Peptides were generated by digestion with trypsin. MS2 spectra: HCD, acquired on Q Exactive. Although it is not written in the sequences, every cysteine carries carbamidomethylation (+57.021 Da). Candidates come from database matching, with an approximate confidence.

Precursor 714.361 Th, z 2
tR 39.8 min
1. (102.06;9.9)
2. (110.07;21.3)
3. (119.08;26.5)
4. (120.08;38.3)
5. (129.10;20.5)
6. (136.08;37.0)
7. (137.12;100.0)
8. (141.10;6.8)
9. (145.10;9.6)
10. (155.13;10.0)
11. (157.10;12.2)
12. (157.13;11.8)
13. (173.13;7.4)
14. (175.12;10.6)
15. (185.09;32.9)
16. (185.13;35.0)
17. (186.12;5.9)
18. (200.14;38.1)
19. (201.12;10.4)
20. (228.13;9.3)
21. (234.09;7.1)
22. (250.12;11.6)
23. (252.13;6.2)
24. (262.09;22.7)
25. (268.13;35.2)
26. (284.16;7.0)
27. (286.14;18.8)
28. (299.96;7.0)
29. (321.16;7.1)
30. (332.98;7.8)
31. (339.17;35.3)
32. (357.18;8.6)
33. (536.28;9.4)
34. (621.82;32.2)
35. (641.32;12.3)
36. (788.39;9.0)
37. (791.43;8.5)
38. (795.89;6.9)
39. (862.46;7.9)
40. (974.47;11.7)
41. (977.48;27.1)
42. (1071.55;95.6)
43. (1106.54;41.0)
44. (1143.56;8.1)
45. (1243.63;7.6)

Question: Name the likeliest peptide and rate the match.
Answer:
#1 SPTAPSVFSPTGNR[+10.0083] (prob. 99%)

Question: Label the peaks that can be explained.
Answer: 120.08 immonium F, 157.10 a2, 185.09 b2, 185.13 y1, 268.13 b3-H2O, 284.16 int(PSV), 286.14 b3, 339.17 b4-H2O, 357.18 b4, 536.28 y10^2, 641.32 y6, 788.39 y7, 974.47 y9, 1071.55 y10, 1243.63 y12

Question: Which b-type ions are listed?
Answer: b2, b3 and b4.

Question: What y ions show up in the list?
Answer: y1, y6, y7, y9, y10 and y12.